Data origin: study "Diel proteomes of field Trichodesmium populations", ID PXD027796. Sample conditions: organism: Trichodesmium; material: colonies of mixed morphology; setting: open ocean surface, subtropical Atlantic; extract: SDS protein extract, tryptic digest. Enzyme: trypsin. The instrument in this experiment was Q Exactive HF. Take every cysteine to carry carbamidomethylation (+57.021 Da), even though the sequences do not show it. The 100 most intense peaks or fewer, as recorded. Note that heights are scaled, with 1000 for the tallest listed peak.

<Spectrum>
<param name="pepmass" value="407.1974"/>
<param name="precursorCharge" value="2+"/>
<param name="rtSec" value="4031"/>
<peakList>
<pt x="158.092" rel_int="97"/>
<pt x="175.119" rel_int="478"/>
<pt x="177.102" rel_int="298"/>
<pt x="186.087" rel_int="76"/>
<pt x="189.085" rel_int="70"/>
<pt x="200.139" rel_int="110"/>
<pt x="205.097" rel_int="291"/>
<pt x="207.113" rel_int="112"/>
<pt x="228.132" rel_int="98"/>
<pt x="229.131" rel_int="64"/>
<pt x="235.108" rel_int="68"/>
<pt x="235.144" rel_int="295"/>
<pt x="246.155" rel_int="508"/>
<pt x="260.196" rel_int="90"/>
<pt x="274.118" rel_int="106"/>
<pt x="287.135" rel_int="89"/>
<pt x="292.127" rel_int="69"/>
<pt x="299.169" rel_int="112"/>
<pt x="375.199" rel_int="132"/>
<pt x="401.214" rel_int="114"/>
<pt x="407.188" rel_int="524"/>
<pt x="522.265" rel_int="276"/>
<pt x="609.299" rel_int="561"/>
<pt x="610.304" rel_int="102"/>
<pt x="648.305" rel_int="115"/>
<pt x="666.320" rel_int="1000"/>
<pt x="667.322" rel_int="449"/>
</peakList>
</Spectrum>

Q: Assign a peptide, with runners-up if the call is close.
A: FGSFEAR (prob. 99%)

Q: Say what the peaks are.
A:
158.092,y1-NH3
175.119,y1
177.102,a2
205.097,b2
207.113,int SF-CO
229.131,y2-NH3
235.108,int SF
246.155,y2
274.118,b3-H2O
292.127,b3
375.199,y3
522.265,y4
609.299,y5
610.304,y5 isotope
648.305,y6-H2O
666.320,y6
667.322,y6 isotope